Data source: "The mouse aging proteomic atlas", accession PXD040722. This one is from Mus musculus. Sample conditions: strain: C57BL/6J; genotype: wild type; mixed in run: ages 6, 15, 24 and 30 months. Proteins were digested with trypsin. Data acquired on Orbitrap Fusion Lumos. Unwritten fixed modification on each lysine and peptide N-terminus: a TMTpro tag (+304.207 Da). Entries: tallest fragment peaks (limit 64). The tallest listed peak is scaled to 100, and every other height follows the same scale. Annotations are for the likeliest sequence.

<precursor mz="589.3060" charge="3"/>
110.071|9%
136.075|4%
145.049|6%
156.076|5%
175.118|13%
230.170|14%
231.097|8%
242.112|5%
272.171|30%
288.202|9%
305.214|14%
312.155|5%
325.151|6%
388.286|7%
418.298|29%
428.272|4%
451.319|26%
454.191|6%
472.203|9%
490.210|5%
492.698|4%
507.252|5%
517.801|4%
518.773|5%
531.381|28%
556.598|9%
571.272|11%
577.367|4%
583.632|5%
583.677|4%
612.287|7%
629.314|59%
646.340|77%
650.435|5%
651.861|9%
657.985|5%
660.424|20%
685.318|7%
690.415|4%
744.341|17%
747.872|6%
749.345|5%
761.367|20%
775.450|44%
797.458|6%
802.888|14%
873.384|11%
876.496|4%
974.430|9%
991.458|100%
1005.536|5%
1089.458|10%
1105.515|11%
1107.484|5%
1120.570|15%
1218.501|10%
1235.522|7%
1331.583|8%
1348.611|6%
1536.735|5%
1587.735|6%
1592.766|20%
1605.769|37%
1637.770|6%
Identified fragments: y1 at 175.118 | internal TE at 231.097 | y2 at 272.171 | intact tag at 305.214 | b1 at 418.298 | y3 at 428.272 | b2 at 531.381 | parent-17(3+) at 583.632 | y4-17 at 629.314 | y4 at 646.340 | b3 at 660.424 | y5-17 at 744.341 | b9(2+) at 747.872 | y5 at 761.367 | b4 at 775.450 | y6-17 at 873.384 | b5 at 876.496 | y7-17 at 974.430 | y7 at 991.458 | b6 at 1005.536 | y8-17 at 1089.458 | b7 at 1120.570 | y9-17 at 1218.501 | y9 at 1235.522 | y10-17 at 1331.583 | y10 at 1348.611
Proposed sequence: LIEDTEDW(diox)RPR
Probability: 0.90
Modified residues: dioxidation on W8
Formula: C70[13C]7H121N19[15N]2O26
Calculated monoisotopic mass: 1764.8967 Da
Error: -0.3 ppm
Cleavages seen: 10 of 10
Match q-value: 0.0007
Source protein: PDZ and LIM domain protein 5 (Pdlim5, Q8CI51)
Taxon: Mus musculus
Precursor neutral mass: 1764.896 Da